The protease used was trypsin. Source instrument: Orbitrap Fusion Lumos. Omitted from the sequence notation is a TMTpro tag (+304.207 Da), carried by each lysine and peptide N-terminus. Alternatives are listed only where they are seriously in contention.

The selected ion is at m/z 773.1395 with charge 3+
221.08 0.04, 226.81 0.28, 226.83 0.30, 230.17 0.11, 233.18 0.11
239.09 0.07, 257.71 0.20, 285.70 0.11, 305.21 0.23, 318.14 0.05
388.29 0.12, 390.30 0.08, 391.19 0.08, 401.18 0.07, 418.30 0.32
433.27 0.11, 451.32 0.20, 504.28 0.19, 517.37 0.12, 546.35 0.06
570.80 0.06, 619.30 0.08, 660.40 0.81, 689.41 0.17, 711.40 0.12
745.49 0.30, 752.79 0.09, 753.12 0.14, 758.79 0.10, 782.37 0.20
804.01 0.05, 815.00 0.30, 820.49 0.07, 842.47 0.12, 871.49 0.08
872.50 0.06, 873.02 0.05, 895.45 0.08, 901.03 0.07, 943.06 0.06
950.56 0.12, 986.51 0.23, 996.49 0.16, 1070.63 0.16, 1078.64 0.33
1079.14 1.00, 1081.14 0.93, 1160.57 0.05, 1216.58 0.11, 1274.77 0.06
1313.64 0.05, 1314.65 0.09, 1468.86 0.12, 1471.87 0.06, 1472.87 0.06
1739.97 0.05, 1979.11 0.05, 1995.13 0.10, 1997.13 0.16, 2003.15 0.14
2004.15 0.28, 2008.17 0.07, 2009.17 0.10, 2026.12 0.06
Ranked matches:
1. IVGDGIAIKPTGNK, carrying a sodium ion in place of a proton (+21.982 Da) at an undetermined site | 0.40
2. none of these | 0.60
Precursor neutral mass: 2316.397 Da
Peak annotations:
305.21 → intact tag
390.30 → a1
418.30 → b1
451.32 → y1
517.37 → b2
711.40 → b4
804.01 → y10(2+)
820.49 → y5
901.03 → y12(2+)
950.56 → y13(2+)